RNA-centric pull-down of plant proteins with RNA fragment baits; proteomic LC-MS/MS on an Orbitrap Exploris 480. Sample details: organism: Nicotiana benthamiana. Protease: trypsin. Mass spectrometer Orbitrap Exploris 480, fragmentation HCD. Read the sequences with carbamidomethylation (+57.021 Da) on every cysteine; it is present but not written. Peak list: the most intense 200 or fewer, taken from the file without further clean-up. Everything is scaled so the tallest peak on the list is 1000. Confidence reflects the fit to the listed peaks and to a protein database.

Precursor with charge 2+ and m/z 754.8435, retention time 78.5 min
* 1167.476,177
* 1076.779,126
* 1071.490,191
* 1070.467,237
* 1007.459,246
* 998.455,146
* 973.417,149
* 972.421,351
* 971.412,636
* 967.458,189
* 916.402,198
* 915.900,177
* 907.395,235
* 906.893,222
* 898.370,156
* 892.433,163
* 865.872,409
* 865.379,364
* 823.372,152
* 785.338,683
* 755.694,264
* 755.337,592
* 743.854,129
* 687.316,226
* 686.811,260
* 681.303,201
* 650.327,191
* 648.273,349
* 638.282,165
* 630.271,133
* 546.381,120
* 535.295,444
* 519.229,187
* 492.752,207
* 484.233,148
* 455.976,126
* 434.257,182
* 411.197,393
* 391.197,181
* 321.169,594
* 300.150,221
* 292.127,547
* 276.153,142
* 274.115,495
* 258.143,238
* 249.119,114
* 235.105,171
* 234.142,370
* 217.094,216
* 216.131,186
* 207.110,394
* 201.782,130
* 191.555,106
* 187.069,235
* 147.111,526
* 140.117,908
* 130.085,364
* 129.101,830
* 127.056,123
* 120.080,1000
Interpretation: FSGFVWHENEEK [almost certain, 99%]
PTMs: none; Formula: C70H93N17O21; Mass error: -0.5 ppm; Residues whose order the peaks leave open: N9-E10
Peak annotations: [(120.080, "imm F"), (129.101, "y1-H2O"), (130.085, "y1-NH3"), (147.111, "y1"), (207.110, "a2"), (217.094, "b2-H2O"), (235.105, "b2"), (258.143, "y2-H2O"), (274.115, "b3-H2O"), (276.153, "y2"), (292.127, "b3"), (391.197, "internal SGFV"), (519.229, "y4"), (630.271, "y5-H2O"), (648.273, "y5"), (681.303, "y11 2+"), (785.338, "y6"), (971.412, "y7"), (972.421, "y7 M+1"), (973.417, "y7 M+2"), (1070.467, "y8")]